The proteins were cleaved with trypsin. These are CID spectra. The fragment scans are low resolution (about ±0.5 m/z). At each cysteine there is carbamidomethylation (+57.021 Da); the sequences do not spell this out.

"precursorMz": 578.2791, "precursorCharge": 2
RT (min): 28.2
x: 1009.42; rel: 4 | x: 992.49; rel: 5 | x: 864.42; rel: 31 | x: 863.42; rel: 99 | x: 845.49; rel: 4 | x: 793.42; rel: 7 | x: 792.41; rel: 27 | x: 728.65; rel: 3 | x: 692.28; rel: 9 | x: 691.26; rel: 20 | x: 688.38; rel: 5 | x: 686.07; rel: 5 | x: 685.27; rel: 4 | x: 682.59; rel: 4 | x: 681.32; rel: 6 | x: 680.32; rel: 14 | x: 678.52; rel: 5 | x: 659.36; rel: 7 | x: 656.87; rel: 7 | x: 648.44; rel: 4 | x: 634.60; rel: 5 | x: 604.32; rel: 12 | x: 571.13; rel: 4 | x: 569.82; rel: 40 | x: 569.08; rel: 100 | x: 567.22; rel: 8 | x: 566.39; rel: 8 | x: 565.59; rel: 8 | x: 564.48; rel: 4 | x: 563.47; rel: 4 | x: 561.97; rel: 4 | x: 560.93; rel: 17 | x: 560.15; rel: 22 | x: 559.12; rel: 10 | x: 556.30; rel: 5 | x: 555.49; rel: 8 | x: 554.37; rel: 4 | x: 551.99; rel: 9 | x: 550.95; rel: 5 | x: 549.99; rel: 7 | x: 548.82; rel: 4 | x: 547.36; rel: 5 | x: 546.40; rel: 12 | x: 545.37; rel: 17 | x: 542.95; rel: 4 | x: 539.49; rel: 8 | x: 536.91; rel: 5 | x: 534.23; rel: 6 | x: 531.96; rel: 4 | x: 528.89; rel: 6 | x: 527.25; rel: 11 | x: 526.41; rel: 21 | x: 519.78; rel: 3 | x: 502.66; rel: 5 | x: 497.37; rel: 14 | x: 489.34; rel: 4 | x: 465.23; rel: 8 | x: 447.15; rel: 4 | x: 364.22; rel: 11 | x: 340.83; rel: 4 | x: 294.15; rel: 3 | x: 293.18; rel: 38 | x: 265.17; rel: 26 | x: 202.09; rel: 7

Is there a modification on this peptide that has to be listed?
No, nothing to report.

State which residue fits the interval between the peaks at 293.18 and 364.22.
The observed gap, 71.04, agrees with the residue mass of alanine (A), 71.04.

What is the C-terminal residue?
K (lysine).

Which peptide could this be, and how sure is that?
YEATSDQTLK
Confidence: 0.99

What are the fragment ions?
265.17 a2 | 293.18 b2 | 364.22 b3 | 447.15 b4-H2O | 465.23 b4 | 489.34 y4 | 534.23 b5-H2O | 551.99 b5 | 569.08 precursor-H2O²⁺ | 604.32 y5 | 691.26 y6 | 692.28 y6 iso1 | 792.41 y7 | 793.42 y7 iso1 | 845.49 y8-H2O | 863.42 y8 | 864.42 y8 iso1 | 1009.42 b9

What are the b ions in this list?
b2, b3, b4, b5 and b9.

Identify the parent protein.
Cadherin-23 (CGI_10025805, K1PXB6), residues 120 to 129; number of other genes with the same peptide: 1.

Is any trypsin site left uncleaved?
No.

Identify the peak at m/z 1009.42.
The signal at m/z 1009.42 is annotated b9: the first 9 residues (YEATSDQTL), charge 1+.